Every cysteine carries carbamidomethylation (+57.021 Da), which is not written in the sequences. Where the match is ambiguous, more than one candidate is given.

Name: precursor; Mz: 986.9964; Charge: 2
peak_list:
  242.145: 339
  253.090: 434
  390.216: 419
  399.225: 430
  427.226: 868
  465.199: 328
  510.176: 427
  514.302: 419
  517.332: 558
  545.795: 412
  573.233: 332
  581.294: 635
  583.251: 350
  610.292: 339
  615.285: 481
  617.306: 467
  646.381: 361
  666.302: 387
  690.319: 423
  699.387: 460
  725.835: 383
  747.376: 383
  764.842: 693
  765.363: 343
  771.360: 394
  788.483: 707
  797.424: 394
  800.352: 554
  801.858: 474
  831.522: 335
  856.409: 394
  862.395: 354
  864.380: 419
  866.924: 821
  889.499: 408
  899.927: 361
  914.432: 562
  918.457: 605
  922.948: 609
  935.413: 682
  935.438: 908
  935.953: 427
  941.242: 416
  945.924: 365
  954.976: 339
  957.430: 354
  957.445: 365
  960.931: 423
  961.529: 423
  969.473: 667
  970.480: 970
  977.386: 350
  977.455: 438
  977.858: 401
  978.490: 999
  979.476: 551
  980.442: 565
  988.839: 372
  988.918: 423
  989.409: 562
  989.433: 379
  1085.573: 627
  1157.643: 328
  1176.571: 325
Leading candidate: LQGQLEQGDDTAAEKLEK
Confidence in the match: good, 90%
Other candidates: none close
Mods: none
Elemental formula: C82H137N23O33
Monoisotopic mass: 1971.9749 Da
Intensity explained: 16%
Cleavages seen: 6 of 17
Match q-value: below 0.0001
Source protein: ATP-binding cassette sub-family F member 1 (Abcf1, Q6P542)
Measured neutral mass: 1971.978 Da
Order not fixed by the main ion series: L1-Q4, L5-Q7, G8-D9, T11-A13, K15-K18
Assigned peaks: [(978.490, "precursor-NH3 2+"), (427.226, "b4"), (969.473, "b9"), (517.332, "y4"), (889.499, "y8"), (797.424, "b7"), (646.381, "y5"), (765.363, "y14-NH3 2+"), (1176.571, "y11")]

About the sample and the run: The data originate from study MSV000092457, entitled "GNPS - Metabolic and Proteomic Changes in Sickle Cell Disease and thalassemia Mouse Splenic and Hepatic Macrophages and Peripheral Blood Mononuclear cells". The sample analysed here came from Mus musculus. The study asks how macrophage metabolism and proteome are reprogrammed in two mouse models of beta-globin disorders: Berkeley sickle cell mice (Berk-ss) and beta-thalassemia mice (Hbbth3/+). Both are compared with background C57BL6/J mice. Spleen macrophages, liver macrophages and peripheral blood mononuclear cells were profiled by metabolomics and proteomics. Conditions of this sample: material: spleen macrophages; health: beta-thalassemia; genotype: Hbbth3/+ (heterozygous beta1/beta2 globin deletion). Digestion of the proteins employed trypsin. Recorded on timsTOF Pro 2.